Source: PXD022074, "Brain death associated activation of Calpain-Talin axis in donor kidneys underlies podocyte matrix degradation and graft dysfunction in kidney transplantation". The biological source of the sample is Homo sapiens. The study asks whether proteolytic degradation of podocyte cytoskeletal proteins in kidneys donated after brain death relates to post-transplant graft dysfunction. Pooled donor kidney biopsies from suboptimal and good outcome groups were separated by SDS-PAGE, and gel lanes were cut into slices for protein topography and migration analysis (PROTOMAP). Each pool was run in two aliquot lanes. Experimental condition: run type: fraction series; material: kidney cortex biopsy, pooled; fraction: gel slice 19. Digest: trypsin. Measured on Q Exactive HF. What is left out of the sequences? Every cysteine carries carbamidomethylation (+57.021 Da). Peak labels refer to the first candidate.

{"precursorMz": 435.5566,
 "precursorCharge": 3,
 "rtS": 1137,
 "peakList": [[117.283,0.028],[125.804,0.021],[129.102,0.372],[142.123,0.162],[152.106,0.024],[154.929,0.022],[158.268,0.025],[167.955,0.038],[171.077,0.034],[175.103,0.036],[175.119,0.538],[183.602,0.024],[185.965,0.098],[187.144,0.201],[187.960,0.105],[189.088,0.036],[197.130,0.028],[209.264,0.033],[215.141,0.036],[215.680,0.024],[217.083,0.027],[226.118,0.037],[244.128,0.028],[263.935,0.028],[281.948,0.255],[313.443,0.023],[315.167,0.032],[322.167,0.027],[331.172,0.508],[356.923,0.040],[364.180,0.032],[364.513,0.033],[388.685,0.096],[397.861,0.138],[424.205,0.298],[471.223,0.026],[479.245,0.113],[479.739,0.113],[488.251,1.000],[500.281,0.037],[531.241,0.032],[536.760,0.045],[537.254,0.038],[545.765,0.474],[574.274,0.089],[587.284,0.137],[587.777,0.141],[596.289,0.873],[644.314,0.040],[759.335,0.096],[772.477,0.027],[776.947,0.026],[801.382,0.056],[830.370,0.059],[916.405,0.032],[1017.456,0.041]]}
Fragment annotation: y1 +R = 175.119; y5^2+ = 331.172; y6^2+ +D = 388.685; y7^2+ +A = 424.205; y8^2+ +K = 488.251; y9^2+ +D = 545.765; y10^2+ +T = 596.289; y10^3+ = 397.861; b2 +IT = 215.141; y5-H2O^2+ = 322.167; y6-NH3 = 759.335; y7-NH3 = 830.370; y8-H2O^2+ = 479.245; y8-NH3^2+ = 479.739; y9-H2O^2+ = 536.760; y9-NH3^2+ = 537.254; y10-H2O^2+ = 587.284; y10-NH3^2+ = 587.777; b2-H2O = 197.130; b7-H2O^2+ = 364.180; a2 = 187.144; internal-TD-CO = 189.088; internal-TD = 217.083; internal-DK = 244.128; internal-DKA = 315.167
Top candidate: ITDKADTNRDR
Confidence in the match: confident
Competing matches: none close
PTMs: none
Calculated mass: 1303.6480 Da
Intensity explained: 73%
Bond coverage: 7 of 10
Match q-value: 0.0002
Taxon: Homo sapiens
Stretches of unproven order: T7-D10